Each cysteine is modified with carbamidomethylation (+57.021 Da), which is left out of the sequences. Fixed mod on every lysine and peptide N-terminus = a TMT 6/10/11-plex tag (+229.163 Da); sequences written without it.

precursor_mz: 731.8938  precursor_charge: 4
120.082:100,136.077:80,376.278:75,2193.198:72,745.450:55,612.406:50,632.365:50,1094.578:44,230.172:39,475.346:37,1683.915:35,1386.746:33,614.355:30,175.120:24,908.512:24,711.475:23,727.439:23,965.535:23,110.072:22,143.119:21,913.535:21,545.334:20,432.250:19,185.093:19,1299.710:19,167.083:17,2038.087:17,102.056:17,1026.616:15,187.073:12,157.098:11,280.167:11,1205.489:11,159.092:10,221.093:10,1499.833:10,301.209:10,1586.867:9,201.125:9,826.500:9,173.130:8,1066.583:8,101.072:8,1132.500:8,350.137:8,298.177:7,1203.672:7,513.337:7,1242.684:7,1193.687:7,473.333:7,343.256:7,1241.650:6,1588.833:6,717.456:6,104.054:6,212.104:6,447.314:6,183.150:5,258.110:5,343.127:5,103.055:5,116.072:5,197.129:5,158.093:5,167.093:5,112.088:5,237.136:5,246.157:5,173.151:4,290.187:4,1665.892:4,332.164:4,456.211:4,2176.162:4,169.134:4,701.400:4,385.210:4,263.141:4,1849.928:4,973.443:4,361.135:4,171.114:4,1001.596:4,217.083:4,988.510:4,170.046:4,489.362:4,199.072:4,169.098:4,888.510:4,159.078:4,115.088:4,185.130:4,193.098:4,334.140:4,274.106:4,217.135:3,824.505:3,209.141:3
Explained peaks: 120.082 imm. F, 136.077 imm. Y, 376.278 y1+, 745.450 b5+, 612.406 y3+, 632.365 b4+, 1094.578 b8+, 230.172 intact tag, 475.346 y2+, 1683.915 y14+, 1386.746 y11+, 614.355 b4-H2O+, 908.512 b6+, 711.475 y4+, 727.439 b5-H2O+, 965.535 b7+, 110.072 imm. H, 913.535 y6+, 545.334 b3+, 432.250 b2+, 185.093 int(PS), 1299.710 y10+, 167.083 int(PS-H2O), 102.056 imm. E, 1026.616 y7+, 187.073 int(GE), 157.098 int(PS-CO), 280.167 int(PSL-H2O), 221.093 int(YG), 1499.833 y12+, 301.209 b1+, 1586.867 y13+, 201.125 int(IS), 826.500 y5+, 173.130 int(IS-CO), 1066.583 a8+, 350.137 int(YGE), 298.177 int(PSL), 1242.684 y9+, 1241.650 b9+, 717.456 a5+, 104.054 imm. M, 237.136 int(VH), 1665.892 y14-H2O+, 332.164 int(MIS), 385.210 int(PSLS), 361.135 int(SGSE), 217.083 int(SE), 199.072 int(SE-H2O), 159.078 int(GE-CO), 193.098 int(YG-CO), 334.140 int(GEF), 274.106 int(GSE), 209.141 int(VH-CO)
Peptide call: AMISIYGEFPSLSGSELSDVHVK
ID confidence: 99%
Mods: only the fixed ones | Monoisotopic mass: 2923.5407 Da | Mass error: +1.8 ppm | Matched intensity: 76% | Bonds covered: 21 of 22 | Precursor neutral mass: 2923.546 Da | Residues whose order the peaks leave open: S15-E16

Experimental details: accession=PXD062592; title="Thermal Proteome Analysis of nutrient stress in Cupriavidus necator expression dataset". Organism: Cupriavidus necator H16. Experimental condition: strain: H16; material: cells. The peptides come from proteins digested with trypsin. Source instrument: Q Exactive. Peaks come from MaxQuant's processed lists, in which most multiply charged fragments are given as 1+.